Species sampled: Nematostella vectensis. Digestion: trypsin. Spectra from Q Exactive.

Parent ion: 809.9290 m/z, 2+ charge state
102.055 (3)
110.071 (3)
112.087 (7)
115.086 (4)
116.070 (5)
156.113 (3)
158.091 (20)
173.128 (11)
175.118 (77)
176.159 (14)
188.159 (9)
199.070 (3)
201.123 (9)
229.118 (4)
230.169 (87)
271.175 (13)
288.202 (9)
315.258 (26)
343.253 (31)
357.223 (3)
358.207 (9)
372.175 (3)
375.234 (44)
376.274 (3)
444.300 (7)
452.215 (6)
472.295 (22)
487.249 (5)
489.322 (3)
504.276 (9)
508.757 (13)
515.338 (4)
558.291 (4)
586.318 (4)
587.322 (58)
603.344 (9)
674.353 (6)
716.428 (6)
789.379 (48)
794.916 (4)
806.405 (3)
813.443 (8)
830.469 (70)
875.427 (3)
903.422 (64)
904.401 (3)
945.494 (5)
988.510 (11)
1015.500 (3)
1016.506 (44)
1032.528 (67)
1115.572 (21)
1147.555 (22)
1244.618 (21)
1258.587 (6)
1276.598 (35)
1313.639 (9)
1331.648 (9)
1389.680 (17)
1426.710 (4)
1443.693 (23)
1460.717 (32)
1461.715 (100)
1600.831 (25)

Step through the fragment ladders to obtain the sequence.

From precursor m/z 809.9290 and charge 2+, the neutral mass comes to 1617.843 Da.

Here is the y series, read from the C-terminus and starting from water plus a proton (19.018):
y1 175.118: +156.100 = R
y2 288.202: +113.084 = L/I
y3 375.234: +87.032 = S
y4 504.276: +129.042 = E
y5 603.344: +99.068 = V
y6 716.428: +113.084 = L/I
y7 830.469: +114.041 = N
y8 945.494: +115.025 = tentatively D
y9 1032.528: +87.034 = S
y10 1147.555: +115.027 = D
y11 1276.598: +129.043 = E
The last y ion falls 342.25 short of MH+, which corresponds to L/I with the terminal +229.16

b ions read from the N-terminal end; the starting point is a proton (1.007):
b1 343.253: +342.246 = L/I with the terminal +229.16
b2 472.295: +129.042 = E
b3 587.322: +115.027 = D
b4 674.353: +87.031 = S
b5 789.379: +115.026 = tentatively D
b6 903.422: +114.043 = N
b7 1016.506: +113.084 = L/I
b8 1115.572: +99.066 = V
b9 1244.618: +129.046 = E
b10 1331.648: +87.030 = S
From the end of the b ladder to the whole peptide (MH+, less water): 269.19 = a gap consistent with L/I + R

These steps get as far as (tmt)-LEDS[115.026 Da]NLVESLR, leaving the gaps open. Any L could be I.

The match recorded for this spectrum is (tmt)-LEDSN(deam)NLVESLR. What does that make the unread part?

- N(deam): calculated 115.027, observed 115.026
Whole peptide: calculated 1617.841 Da, measured 1617.843.

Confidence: confident
Fragment annotation:
imm. E: 102.06
imm. R-17: 112.09
y(1)-17: 158.09
internal-SL-28: 173.13
y(1): 175.12
internal-SL: 201.12
internal-VE: 229.12
intact tag: 230.17
y(2)-17: 271.18
y(2): 288.20
a(1): 315.26
b(1): 343.25
y(3)-18: 357.22
y(3)-17: 358.21
y(3): 375.23
a(2): 444.30
b(2): 472.30
y(4)-17: 487.25
y(4): 504.28
y(5)-17: 586.32
b(3): 587.32
y(5): 603.34
b(4): 674.35
y(6): 716.43
b(5): 789.38
y(7)-17: 813.44
y(7): 830.47
a(6): 875.43
b(6): 903.42
y(8): 945.49
a(7): 988.51
y(9)-17: 1015.50
b(7): 1016.51
y(9): 1032.53
b(8): 1115.57
y(10): 1147.56
b(9): 1244.62
y(11)-18: 1258.59
y(11): 1276.60
b(10)-18: 1313.64
b(10): 1331.65
b(11)-18: 1426.71